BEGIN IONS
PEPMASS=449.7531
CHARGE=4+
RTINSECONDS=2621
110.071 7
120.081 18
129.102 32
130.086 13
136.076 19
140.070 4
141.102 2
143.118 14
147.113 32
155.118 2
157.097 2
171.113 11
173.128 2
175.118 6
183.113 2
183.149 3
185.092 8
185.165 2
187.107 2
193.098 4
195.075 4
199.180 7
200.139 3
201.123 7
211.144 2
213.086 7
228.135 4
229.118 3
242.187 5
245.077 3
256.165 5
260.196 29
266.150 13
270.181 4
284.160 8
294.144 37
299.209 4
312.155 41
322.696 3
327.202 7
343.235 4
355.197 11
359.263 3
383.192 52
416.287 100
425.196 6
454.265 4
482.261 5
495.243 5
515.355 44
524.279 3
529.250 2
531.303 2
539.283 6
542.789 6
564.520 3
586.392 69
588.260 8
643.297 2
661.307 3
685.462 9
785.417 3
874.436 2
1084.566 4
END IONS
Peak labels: y1 = 147.113 | y4 = 531.303 | y4²⁺ = 266.150 | y5²⁺ = 322.696 | y7 = 874.436 | y9 = 1084.566 | y9²⁺ = 542.789 | y13²⁺ = 785.417 | y1-H2O = 129.102 | y1-NH3 = 130.086 | a2 = 199.180
Candidate: ILDEIKPLDDLNNRK
Estimated confidence: probable, 90%
Lower-ranked matches: -
Modifications: none | Calculated monoisotopic mass: 1794.9840 Da | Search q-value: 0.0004 | Protein's organism: Mus musculus | Residues whose order the peaks leave open: D3-K6, P7-L8, N12-R14

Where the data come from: Species in the dataset: Homo sapiens and Mus musculus. The sample: strain: C57BL/6; material: cerebellum; genotype: Sacs knockout; extract: whole tissue lysate (8 M urea); method: Orbitrap Exploris 480. Proteolysis was carried out with trypsin. Fragmentation method: HCD.